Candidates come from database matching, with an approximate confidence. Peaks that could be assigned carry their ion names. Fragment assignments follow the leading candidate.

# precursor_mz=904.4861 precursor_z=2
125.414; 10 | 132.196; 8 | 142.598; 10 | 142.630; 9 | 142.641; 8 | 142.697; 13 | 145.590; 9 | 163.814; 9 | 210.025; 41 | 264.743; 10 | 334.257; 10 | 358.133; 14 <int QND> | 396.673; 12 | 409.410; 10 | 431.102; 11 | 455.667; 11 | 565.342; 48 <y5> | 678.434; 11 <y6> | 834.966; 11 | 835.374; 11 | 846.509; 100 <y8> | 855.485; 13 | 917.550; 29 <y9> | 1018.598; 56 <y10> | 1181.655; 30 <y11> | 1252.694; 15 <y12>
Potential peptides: {"VVQNDAYTAPALPSSIR[Label:13C(6)]": "probable"}
Modifications: a heavy SILAC label on R17
Calculated mass: 1806.9571 Da
Intensity explained: 59%
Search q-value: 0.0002
Measured neutral mass: 1806.958 Da
Order not fixed by the main ion series: V1-D5, P10-A11, P13-R17

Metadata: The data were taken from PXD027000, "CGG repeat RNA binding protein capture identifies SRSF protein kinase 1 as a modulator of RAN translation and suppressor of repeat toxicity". The sample was taken from Homo sapiens. Digestion enzyme: trypsin. The spectra come from Orbitrap Fusion, and fragmentation was by HCD.